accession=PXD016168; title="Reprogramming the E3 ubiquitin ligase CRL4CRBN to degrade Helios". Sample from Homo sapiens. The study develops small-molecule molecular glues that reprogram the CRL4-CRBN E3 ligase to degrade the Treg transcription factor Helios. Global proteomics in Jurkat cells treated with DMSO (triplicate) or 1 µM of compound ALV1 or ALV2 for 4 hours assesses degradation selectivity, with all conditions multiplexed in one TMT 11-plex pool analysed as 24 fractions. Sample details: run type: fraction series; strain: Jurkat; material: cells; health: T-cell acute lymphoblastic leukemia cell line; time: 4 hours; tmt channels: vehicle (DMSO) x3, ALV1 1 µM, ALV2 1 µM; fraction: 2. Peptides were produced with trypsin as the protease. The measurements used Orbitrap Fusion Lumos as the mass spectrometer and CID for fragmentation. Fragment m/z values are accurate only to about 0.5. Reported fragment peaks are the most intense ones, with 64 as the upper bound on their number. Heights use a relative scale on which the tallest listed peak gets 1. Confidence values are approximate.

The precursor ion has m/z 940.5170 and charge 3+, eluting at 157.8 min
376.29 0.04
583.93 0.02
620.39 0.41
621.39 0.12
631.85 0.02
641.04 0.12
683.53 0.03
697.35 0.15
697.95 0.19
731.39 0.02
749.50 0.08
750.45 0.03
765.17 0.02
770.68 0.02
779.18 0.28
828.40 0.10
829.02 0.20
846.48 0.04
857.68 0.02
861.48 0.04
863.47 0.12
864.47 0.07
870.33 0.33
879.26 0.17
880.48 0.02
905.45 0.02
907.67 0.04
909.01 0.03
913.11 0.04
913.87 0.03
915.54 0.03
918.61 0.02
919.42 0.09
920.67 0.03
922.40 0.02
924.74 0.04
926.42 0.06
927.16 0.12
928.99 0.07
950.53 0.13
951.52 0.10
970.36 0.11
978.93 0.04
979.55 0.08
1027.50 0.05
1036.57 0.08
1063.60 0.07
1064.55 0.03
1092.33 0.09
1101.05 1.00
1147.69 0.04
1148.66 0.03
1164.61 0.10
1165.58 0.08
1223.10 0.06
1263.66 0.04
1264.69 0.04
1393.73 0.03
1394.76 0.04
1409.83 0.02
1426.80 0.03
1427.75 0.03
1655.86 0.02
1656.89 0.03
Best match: [TMT6plex]-IHTVTVDNGNIYVTLSNEPFK[TMT6plex] [near certain]
Modified residues: a TMT 6/10/11-plex tag on the N-terminus and a TMT 6/10/11-plex tag on K21
Molecular formula: C122[13C]8H205N29[15N]2O38
Monoisotopic mass: 2818.5271 Da
Cleavages seen: 12 of 20
Protein match: Rieske domain-containing protein (RFESD, Q8TAC1)
Taxon: Homo sapiens
Neutral mass: 2818.529 Da
Order not fixed by the main ion series: I1-D7, N8-G9, P19-F20
Peak annotations:
376.29,y1
583.93,b9 2+
620.39,y3
621.39,y3 isotope
641.04,b10 2+
697.35,b11 2+
731.39,y4-H2O
749.50,y4
750.45,y4 isotope
779.18,b12 2+
828.40,b13 2+
846.48,y5-NH3
863.47,y5
864.47,y5 isotope
870.33,b14-H2O 2+ or b14-NH3 2+
879.26,b14 2+
913.11,y14 2+
950.53,y6
951.52,y6 isotope
970.36,y15 2+ or b16-H2O 2+
978.93,b16 2+
1063.60,y7
1064.55,y7 isotope
1101.05,b18 2+
1147.69,y8-NH3
1164.61,y8
1165.58,y8 isotope
1393.73,b11
1426.80,y10
1427.75,y10 isotope
1655.86,b13
1656.89,b13 isotope